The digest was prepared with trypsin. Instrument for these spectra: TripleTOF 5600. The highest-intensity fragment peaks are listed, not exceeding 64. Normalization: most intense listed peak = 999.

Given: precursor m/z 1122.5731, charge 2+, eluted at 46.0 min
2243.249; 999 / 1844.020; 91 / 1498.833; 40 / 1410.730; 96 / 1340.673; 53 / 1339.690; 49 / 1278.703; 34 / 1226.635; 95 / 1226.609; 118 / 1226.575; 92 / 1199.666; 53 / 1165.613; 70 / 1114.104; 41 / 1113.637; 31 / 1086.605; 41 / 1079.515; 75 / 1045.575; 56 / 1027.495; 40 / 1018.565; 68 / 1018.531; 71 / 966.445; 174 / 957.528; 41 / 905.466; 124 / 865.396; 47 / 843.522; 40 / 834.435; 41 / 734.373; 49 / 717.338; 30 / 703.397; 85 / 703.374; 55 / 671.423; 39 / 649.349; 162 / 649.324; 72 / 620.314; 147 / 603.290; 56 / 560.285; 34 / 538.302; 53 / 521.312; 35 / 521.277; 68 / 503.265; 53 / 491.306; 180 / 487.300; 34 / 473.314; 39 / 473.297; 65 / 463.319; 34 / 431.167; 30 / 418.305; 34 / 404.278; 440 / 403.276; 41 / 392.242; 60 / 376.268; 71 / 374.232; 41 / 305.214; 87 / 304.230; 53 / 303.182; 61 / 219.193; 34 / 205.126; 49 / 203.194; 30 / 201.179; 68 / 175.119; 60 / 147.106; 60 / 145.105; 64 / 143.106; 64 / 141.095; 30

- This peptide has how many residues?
  Peptide length = 18 residues.

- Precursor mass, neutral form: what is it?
  2243.132 Da, from (m/z − 1.00728) × 2.

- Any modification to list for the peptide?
  Yes, an iTRAQ 8-plex tag on the N-terminus.

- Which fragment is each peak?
  - y1, 175.119
- y3, 303.182
- y6, 620.314
- y8, 865.396
- y9, 966.445
- y10, 1079.515
- y11, 1226.609
- y12, 1339.690
- y13, 1410.730
- b1, 404.278
- b2, 491.306
- b4, 703.397
- b5, 834.435
- b6, 905.466
- b7, 1018.565
- b8, 1165.613
- b9, 1278.703
- y6-NH3, 603.290
- y7-NH3, 717.338
- b2-H2O, 473.297
- a2, 463.319
- intact tag, 305.214

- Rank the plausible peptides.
  (itraq8)-VSPDMAIFITMNPGYAGR (prob. 0.99)

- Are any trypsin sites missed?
  Count: 0.

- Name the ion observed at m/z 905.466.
  What appears at m/z 905.466 is b6, namely the first 6 residues (VSPDMA), charge 1+.

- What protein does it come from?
  Cytoplasmic dynein 1 heavy chain 1 (Dync1h1, Q9JHU4), residues 2006 to 2023.